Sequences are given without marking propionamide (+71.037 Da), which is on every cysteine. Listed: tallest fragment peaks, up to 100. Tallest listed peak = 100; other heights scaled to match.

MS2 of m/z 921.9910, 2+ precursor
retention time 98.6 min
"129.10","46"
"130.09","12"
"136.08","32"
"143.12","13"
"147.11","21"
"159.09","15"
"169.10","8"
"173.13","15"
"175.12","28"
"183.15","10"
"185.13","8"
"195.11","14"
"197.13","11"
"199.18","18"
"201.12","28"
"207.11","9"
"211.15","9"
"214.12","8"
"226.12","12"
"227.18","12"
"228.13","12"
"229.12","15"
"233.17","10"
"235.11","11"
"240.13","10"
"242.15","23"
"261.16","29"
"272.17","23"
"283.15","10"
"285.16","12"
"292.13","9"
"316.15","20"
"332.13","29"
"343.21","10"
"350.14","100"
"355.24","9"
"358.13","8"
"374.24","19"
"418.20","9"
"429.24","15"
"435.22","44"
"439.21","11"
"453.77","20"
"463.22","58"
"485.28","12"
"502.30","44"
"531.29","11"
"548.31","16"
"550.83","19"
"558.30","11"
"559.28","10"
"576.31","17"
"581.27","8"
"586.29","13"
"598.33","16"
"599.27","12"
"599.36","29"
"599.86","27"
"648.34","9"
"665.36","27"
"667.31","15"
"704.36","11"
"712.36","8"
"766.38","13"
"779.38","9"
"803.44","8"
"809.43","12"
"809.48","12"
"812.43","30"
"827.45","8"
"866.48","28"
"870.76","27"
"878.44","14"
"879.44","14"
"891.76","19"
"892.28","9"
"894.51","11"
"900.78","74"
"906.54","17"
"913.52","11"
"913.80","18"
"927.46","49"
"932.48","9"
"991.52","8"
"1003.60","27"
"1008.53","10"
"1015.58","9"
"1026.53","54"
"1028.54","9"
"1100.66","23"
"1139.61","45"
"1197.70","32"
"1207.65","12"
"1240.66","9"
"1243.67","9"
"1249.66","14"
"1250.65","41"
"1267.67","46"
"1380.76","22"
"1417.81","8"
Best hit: FSDLIQLVDFYQLNK
Probability correct: 99%
Mods: none | Calculated monoisotopic mass: 1841.9564 Da | Bond coverage: 13 of 14 | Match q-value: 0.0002 | Protein: Growth factor receptor-bound protein 10 (GRB10, Q13322) | Protein positions: 564-578 | Organism: Homo sapiens | Observed mass: 1841.967 Da | Residues the ladder does not order: F1-S2
Matched peaks: 147.11 y1, 261.16 y2, 374.24 y3, 502.30 y4, 665.36 y5, 812.43 y6, 927.46 y7, 1026.53 y8, 1139.61 y9, 1267.67 y10, 1380.76 y11, 235.11 b2, 350.14 b3, 463.22 b4, 576.31 b5, 704.36 b6, 129.10 y1-H2O, 130.09 y1-NH3, 485.28 y4-NH3, 648.34 y5-NH3, 1249.66 y10-H2O, 1250.65 y10-NH3, 332.13 b3-H2O, 558.30 b5-H2O, 207.11 a2, 435.22 a4, 548.31 a5, 316.15 int(SDL), 355.24 int(LIQ), 429.24 int(SDLI), 136.08 immonium Y

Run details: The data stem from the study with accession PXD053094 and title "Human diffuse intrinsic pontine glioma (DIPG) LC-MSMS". The biological source of the sample is Homo sapiens. Sample conditions: material: anti-Flag immunoprecipitate from whole-cell lysate; extract: Flag affinity pull-down, SDS-PAGE gel bands. Protease used: trypsin. Instrument: Q Exactive HF (fragmentation by HCD).